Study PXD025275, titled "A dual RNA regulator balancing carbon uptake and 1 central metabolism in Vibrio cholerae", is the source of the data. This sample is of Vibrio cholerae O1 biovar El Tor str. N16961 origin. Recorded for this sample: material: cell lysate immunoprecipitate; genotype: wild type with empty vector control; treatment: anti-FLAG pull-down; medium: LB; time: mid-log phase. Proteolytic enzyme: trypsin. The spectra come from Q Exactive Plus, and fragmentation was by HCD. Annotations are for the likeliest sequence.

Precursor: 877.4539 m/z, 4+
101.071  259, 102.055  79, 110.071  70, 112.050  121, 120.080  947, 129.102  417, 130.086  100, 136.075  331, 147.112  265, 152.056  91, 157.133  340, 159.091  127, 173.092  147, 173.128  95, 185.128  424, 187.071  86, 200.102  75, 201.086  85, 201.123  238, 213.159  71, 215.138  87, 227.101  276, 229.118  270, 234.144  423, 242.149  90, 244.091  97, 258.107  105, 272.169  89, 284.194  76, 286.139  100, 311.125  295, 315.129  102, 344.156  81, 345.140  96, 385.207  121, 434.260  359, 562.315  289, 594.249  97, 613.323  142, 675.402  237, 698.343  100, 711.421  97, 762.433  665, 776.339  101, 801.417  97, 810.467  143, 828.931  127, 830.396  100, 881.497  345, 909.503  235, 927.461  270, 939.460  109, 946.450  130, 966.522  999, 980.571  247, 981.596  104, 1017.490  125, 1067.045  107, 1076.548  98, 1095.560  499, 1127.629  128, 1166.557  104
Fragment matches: {"147.112": "y1+", "234.144": "y2+", "434.260": "y4+", "562.315": "y5+", "675.402": "y6+", "762.433": "y7+", "909.503": "y8+", "966.522": "y9+", "1095.560": "y10+", "810.467": "b8+", "881.497": "b9+", "980.571": "b10+", "1127.629": "b11+", "828.931": "b16++", "129.102": "y1-H2O+", "130.086": "y1-NH3+", "157.133": "internal IA-CO", "173.092": "internal TA", "173.128": "internal SI-CO", "185.128": "internal IA", "187.071": "internal GE", "200.102": "internal AQ", "201.123": "internal SI", "213.159": "internal VI", "215.138": "internal IT", "229.118": "internal EV", "242.149": "internal IQ", "244.091": "internal AGD", "258.107": "internal QE", "284.194": "internal LGI", "286.139": "internal GEV", "315.129": "internal QGE", "344.156": "internal TNQ", "345.140": "internal TAGD", "101.071": "imm. Q", "102.055": "imm. E", "120.080": "imm. F"}
Possible sequences:
- VPSDKLGIAVFTNQGEVITAGDAQEGFSIQSISK | strong, 90%
Calculated mass: 3505.7940 Da
Error: -2.2 ppm
Bonds covered: 14 of 33
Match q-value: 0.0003
Organism: Vibrio cholerae
Observed mass: 3505.786 Da
Stretches of unproven order: V1-I8, T12-E16, V17-Q24, S31-I32